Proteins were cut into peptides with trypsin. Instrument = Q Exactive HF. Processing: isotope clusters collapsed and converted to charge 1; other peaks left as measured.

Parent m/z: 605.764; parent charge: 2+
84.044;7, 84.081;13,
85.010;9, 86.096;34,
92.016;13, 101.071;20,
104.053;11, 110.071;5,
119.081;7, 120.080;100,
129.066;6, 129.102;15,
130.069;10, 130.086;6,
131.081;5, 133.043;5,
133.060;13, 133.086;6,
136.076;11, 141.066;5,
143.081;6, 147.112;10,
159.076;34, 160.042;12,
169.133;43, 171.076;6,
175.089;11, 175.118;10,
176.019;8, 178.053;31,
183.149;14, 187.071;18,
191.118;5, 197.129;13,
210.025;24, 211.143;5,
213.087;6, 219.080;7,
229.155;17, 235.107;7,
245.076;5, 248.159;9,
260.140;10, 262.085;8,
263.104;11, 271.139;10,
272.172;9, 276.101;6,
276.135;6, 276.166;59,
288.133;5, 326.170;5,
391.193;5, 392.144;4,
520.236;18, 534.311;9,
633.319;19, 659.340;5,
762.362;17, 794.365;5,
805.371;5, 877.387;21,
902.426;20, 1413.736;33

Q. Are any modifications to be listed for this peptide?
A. No.

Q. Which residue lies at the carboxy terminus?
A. That is arginine (R).

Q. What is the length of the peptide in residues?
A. Peptide length = 10 residues.

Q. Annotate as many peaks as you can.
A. 175.118 y1, 276.166 y2, 391.193 y3, 520.236 y4, 633.319 y5, 762.362 y6, 877.387 y7, 187.071 b2, 159.076 a2, 392.144 int FDE, 84.044 imm E-H2O, 86.096 imm L/I, 120.080 imm F

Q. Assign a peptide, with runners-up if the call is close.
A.
  DAFDEIEDTR	near certain, 99%